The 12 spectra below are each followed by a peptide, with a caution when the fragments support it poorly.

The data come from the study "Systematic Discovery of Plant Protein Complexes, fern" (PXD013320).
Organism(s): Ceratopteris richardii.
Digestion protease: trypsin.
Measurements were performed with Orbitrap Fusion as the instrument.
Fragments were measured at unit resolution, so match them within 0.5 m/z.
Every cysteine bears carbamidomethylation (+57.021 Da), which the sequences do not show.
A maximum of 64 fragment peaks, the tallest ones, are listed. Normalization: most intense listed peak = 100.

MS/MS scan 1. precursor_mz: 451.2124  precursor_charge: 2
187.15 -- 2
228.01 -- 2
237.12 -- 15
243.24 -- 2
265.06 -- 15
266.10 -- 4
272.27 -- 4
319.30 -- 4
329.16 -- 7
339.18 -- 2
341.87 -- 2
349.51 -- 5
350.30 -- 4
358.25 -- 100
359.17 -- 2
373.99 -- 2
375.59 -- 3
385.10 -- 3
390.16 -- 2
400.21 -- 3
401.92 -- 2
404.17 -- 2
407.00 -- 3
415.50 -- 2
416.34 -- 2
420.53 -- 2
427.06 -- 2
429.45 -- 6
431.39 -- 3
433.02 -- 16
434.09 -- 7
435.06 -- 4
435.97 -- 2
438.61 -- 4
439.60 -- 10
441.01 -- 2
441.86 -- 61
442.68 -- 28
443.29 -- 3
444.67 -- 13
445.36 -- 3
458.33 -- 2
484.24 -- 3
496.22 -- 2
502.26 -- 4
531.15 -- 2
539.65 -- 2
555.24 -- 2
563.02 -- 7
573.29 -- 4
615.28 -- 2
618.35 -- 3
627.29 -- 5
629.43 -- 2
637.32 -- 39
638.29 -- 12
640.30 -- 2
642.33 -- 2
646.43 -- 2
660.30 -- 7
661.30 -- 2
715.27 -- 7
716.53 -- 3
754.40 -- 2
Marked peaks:
272.27: y2
329.16: y3
400.21: y4
618.35: y6
358.25: y7 2+
502.26: b5
573.29: b6
484.24: b5-H2O
555.24: b6-H2O
441.86: precursor-H2O 2+
Best match: DAPSMAGPR (75%)

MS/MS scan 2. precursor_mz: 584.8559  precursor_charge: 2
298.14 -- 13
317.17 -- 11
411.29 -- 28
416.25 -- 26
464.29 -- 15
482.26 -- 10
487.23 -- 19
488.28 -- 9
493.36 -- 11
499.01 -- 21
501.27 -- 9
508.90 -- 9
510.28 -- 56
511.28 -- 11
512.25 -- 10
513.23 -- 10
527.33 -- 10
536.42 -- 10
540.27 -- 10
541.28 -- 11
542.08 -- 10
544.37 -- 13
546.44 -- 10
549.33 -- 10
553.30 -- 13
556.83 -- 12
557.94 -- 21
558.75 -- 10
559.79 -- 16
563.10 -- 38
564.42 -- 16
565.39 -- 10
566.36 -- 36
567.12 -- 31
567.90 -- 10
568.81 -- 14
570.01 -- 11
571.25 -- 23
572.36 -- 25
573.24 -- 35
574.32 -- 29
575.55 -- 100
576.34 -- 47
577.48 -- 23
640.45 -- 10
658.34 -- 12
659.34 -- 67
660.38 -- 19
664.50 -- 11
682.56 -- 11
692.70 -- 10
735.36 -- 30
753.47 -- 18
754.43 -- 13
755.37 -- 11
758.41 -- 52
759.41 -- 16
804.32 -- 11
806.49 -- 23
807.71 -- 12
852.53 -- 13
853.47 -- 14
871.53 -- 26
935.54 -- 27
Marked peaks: nothing assigned
Best match: none found

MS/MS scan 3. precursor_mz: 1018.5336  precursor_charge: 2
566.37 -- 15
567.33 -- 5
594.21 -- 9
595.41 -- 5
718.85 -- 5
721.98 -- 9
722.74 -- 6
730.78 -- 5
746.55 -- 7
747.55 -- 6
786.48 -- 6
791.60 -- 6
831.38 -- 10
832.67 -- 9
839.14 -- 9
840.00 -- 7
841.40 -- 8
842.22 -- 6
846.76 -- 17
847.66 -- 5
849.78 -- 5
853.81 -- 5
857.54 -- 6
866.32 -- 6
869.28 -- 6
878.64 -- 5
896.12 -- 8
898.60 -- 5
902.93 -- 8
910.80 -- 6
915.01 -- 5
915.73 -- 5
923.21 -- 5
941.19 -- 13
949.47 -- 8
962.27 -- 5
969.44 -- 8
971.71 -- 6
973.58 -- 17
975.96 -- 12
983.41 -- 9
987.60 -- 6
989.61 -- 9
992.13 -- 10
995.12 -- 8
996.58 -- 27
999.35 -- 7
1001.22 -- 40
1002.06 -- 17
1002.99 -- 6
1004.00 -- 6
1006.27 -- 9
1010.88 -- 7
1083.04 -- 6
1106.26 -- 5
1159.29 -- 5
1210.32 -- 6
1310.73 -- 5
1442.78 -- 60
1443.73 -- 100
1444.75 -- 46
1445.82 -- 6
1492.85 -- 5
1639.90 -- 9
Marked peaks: nothing assigned
Best match: none found

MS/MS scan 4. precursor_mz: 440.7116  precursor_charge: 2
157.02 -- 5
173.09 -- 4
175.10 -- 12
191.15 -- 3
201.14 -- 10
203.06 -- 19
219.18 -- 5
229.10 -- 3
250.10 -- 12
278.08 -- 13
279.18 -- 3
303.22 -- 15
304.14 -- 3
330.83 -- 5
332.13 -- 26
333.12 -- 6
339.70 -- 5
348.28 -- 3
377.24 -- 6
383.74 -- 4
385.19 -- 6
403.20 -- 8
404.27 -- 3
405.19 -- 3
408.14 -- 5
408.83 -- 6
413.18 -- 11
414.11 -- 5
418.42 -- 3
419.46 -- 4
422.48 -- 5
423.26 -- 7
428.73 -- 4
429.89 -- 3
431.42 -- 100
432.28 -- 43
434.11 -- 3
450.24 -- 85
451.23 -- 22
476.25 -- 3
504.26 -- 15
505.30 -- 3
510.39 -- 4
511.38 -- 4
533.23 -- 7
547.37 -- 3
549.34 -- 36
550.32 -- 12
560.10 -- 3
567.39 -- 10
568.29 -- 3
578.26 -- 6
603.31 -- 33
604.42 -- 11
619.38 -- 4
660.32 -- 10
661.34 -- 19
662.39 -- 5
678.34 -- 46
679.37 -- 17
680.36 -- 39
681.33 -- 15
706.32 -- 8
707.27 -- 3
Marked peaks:
303.22: y2
450.24: y3
549.34: y4
678.34: y5
203.06: b2
332.13: b3
578.26: b5
706.32: b6
660.32: y5-H2O
661.34: y5-NH3
413.18: b4-H2O
403.20: a4
175.10: y1 or a2
431.42: precursor-H2O 2+
451.23: y3 isotope
550.32: y4 isotope
662.39: y5-NH3 isotope
679.37: y5 isotope
707.27: b6 isotope
Best match: SDEVFQR (85%)
Bonds covered: 5 of 6
Order not fixed by the main ion series: S1-D2

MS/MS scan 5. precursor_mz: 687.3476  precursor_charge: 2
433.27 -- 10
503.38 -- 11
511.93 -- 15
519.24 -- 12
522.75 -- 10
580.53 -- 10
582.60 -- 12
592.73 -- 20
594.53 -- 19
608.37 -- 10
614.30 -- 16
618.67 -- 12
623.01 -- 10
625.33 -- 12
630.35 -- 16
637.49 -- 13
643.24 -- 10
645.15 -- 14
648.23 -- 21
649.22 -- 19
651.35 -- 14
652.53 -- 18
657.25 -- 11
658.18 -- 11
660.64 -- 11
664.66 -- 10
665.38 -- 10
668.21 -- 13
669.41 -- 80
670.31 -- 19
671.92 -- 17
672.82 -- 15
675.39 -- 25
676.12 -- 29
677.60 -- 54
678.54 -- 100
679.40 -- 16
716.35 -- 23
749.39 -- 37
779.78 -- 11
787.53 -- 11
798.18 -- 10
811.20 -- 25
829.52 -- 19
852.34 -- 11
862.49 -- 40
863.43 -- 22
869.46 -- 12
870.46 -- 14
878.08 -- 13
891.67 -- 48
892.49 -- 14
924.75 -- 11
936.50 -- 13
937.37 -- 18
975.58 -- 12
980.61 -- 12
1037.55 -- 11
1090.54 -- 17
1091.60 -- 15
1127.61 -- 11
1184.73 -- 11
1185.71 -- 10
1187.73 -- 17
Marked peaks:
625.33: y5
870.46: y7
749.39: b6
862.49: b7
1090.54: b9
678.54: precursor-H2O 2+
863.43: b7 isotope
Best match: FLQDNMLDIHK (35%)

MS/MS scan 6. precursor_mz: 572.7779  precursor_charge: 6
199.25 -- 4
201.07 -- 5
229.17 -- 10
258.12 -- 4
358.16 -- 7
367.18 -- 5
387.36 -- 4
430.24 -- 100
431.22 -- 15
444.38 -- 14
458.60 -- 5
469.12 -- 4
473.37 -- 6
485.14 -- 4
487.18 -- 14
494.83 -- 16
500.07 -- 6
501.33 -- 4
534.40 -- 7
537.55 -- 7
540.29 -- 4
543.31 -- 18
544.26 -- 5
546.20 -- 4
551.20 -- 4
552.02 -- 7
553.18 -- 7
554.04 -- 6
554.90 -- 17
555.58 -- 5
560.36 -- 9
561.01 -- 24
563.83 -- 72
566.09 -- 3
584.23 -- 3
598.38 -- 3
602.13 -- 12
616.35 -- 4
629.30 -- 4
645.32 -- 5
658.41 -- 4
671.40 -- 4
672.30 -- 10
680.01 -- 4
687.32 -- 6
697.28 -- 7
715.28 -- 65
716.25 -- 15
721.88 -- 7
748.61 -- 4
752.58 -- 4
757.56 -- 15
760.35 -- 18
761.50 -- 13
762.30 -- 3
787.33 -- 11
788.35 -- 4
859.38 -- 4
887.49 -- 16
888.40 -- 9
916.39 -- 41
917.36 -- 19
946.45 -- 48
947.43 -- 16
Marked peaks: nothing assigned
Best match: not identified

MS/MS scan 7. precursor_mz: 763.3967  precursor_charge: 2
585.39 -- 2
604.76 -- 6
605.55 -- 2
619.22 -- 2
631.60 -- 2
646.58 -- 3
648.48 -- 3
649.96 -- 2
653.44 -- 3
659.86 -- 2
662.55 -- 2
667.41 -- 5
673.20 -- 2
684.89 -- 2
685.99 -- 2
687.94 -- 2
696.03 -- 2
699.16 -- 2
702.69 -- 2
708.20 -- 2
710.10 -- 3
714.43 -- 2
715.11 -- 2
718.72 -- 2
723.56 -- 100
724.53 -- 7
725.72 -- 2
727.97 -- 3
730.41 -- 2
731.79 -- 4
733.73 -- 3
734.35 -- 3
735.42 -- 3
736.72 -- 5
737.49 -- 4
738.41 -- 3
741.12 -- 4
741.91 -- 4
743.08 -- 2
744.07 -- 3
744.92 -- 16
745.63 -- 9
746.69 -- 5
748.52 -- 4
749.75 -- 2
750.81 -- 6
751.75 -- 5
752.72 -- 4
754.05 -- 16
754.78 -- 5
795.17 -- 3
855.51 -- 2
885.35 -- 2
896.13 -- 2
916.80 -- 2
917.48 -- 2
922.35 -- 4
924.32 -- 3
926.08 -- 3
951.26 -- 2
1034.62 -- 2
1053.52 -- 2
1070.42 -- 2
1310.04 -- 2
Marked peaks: nothing assigned
Best match: no peptide assigned

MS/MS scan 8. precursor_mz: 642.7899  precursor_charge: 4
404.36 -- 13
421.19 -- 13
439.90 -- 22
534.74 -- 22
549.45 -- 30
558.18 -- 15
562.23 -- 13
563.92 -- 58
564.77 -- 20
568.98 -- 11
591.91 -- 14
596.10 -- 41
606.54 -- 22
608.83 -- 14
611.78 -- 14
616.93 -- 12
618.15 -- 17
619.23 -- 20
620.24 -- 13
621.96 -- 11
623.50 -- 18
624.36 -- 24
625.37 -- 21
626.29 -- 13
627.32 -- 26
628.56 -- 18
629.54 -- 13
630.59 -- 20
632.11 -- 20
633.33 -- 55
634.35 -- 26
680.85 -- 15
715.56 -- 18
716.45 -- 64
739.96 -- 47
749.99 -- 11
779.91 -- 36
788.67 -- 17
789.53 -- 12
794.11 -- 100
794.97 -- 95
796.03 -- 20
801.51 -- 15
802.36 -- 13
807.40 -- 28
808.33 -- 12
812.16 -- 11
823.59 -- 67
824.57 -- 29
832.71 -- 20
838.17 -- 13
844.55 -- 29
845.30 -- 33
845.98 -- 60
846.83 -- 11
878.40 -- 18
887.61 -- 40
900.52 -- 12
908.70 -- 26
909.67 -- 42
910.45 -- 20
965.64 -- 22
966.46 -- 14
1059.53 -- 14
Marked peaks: nothing assigned
Best match: no reliable match

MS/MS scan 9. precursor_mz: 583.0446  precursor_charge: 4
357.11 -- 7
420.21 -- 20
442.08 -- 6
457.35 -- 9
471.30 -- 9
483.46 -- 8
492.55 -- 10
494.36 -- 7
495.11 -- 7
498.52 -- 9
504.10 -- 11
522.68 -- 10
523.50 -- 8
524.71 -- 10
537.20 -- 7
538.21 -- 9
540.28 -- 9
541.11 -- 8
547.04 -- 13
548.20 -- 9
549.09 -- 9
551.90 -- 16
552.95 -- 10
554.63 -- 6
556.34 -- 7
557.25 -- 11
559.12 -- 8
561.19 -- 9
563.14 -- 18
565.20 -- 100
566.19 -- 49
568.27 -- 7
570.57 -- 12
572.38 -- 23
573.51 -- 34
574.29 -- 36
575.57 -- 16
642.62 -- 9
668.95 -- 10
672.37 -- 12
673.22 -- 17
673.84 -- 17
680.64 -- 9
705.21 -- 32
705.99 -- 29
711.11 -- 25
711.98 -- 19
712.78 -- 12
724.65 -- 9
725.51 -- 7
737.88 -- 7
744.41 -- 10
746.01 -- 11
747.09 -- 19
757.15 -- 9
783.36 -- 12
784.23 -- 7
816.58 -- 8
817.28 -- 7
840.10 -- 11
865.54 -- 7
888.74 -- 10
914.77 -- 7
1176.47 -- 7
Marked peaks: nothing assigned
Best match: not identified

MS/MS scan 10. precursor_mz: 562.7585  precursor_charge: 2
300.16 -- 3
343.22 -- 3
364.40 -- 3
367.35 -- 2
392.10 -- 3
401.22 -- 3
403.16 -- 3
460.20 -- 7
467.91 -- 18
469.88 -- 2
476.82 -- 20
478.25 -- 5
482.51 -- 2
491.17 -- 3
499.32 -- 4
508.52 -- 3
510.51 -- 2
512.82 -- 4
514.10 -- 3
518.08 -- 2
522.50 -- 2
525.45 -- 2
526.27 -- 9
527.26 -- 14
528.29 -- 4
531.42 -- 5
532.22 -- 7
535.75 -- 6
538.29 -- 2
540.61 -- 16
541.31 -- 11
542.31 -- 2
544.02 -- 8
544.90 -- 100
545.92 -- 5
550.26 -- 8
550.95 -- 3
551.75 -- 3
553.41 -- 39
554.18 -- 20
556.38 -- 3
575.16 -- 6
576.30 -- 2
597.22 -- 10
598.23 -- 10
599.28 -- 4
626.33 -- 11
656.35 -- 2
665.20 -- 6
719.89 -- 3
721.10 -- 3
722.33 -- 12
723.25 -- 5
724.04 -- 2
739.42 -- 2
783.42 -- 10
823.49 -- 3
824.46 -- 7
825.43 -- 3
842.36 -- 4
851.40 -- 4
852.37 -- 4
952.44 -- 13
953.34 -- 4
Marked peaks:
460.20: y4
575.16: y5
722.33: y6
851.40: y7
952.44: y8
476.82: y8 2+
527.26: y9 2+
403.16: b4
550.26: b5
665.20: b6
467.91: y8-H2O 2+
532.22: b5-H2O
553.41: precursor-H2O 2+
576.30: y5 isotope
723.25: y6 isotope
953.34: y8 isotope
Best match: ATTEFDPTDK (95%)
Bonds covered: 6 of 9
Order not fixed by the main ion series: P7-K10

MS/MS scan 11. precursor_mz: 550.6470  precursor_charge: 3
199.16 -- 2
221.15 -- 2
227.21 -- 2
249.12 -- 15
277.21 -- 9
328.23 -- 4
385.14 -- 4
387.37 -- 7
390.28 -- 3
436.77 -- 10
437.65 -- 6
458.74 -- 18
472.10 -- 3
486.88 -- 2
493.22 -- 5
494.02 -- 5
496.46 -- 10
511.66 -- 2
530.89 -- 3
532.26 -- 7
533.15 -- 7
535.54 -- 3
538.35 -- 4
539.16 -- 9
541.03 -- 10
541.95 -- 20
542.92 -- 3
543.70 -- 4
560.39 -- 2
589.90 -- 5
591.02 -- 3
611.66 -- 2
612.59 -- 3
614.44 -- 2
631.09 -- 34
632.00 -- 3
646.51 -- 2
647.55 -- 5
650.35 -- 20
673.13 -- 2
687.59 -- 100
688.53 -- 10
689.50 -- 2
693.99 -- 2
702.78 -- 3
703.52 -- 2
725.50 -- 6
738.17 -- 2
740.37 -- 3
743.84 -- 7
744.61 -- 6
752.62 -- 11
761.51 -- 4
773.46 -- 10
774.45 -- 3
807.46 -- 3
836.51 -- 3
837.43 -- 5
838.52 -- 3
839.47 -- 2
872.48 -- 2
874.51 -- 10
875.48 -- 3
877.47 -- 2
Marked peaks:
773.46: y6
387.37: y6 2+
631.09: y10 2+
687.59: y11 2+
458.74: y11 3+
277.21: b2
390.28: b3
877.47: b7
752.62: b12 2+
249.12: a2
774.45: y6 isotope
Best match: YLLFKPDREELVK (95%)
Bonds covered: 4 of 12
Order not fixed by the main ion series: Y1-L2, F4-D7, R8-V12

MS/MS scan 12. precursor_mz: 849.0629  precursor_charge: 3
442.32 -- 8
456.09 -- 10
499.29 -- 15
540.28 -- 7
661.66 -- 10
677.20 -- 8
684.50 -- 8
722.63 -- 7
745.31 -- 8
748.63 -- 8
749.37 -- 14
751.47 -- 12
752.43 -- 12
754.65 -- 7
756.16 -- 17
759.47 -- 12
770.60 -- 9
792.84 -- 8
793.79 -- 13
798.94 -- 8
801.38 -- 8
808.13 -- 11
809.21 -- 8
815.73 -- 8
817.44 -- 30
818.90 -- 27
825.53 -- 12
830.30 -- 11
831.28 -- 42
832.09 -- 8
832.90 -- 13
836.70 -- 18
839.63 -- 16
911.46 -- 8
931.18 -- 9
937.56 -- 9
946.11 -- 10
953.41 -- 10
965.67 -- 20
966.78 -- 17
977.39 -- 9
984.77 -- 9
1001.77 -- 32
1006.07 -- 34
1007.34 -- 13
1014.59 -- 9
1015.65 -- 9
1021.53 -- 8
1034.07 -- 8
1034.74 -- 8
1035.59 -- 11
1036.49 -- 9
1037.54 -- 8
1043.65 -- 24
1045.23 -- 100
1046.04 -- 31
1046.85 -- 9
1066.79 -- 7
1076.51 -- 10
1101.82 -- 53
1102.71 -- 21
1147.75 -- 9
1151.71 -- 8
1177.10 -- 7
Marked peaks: nothing assigned
Best match: no peptide assigned